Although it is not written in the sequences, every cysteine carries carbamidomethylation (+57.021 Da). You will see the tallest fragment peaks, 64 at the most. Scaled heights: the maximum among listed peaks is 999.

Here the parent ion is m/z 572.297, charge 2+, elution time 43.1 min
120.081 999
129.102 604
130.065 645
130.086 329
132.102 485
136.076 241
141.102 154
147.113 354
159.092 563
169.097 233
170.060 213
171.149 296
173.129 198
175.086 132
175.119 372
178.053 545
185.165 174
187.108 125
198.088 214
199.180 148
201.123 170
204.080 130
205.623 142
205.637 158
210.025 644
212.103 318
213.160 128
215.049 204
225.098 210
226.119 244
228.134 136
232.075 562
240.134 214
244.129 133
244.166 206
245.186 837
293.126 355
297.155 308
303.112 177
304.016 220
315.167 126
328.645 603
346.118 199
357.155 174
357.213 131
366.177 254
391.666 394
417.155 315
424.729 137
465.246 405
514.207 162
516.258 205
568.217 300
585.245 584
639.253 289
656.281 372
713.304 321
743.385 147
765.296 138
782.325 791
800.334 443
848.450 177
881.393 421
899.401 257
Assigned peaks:
m/z 132.102: y1 +L
m/z 245.186: y2 +I
m/z 232.075: b2 +AC
m/z 303.112: b3 +A
m/z 417.155: b4 +N
m/z 514.207: b5 +P
m/z 585.245: b6 +A
m/z 656.281: b7 +A
m/z 713.304: b8 +G
m/z 800.334: b9 +S
m/z 899.401: b10 +V
m/z 568.217: b6-NH3
m/z 639.253: b7-NH3
m/z 782.325: b9-H2O
m/z 881.393: b10-H2O
m/z 204.080: a2
m/z 226.119: internal-GSV-H2O
m/z 240.134: internal-PAA
m/z 244.129: internal-GSV
m/z 297.155: internal-PAAG
m/z 315.167: internal-AGSV
m/z 346.118: internal-CAN
m/z 357.213: internal-GSVI
Match: ACANPAAGSVIL [99%]
Elemental formula: C48H82N14O16S; Intensity explained: 39%; Protein: Phosphoglycerate kinase 1 (PGK1, P00558); Protein positions: 107-118; Taxon: Homo sapiens; Cleavage: one end was not made by the enzyme; Stretches of unproven order: A1-C2

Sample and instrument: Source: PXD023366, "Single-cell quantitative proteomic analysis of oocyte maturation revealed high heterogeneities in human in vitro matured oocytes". Derived from Homo sapiens. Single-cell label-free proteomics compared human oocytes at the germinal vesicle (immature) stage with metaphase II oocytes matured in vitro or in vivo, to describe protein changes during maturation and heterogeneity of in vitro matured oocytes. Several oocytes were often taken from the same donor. Sample conditions: material: oocyte (single cell); time: germinal vesicle stage; treatment: none (immature). Digestion: trypsin. The instrument was Q Exactive HF, and the fragmentation method was HCD.